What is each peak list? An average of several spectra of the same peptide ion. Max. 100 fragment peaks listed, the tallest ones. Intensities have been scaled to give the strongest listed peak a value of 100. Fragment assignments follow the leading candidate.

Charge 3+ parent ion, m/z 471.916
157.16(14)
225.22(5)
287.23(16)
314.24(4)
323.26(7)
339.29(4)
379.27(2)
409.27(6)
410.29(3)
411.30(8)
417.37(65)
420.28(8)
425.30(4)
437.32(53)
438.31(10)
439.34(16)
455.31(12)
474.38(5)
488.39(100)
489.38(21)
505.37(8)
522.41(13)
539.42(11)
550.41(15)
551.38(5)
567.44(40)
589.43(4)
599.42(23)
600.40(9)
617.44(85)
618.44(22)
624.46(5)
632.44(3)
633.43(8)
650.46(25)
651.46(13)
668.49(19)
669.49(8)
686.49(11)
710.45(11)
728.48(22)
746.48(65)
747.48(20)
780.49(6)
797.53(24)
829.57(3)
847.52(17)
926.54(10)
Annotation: y3 +LER 417.37 | y4 +A 488.39 | y5 +E 617.44 | y6 +E 746.48 | y7 +T 847.52 | b5 567.44 | b6 +T 668.49 | b7 +E 797.53 | b8 +E 926.54 | y1-H2O 157.16 | y2-NH3 287.23 | y5-H2O 599.42 | y6-H2O 728.48 | y7-H2O 829.57 | b3-NH3 323.26 | b4-NH3 437.32 | b5-NH3 550.41 | b6-H2O 650.46 | b7-NH3 780.49 | a5 539.42 | b4-NH3 isotope 438.31 | y4 isotope 489.38 | b5-NH3 isotope 551.38 | y5 isotope 618.44 | b6-H2O isotope 651.46 | b6 isotope 669.49 | y6 isotope 747.48
Peptide: KPNNLTEEALER
Probability: 90%
Molecular formula: C59H100N18O22
Calculated monoisotopic mass: 1412.7260 Da
Explained intensity: 83%
Order taken from the database: K1-L5, L10-R12

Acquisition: The sample under study is from Zea mays. Ions fragmented via HCD. Fragments were measured at unit resolution, so match them within 0.5 m/z.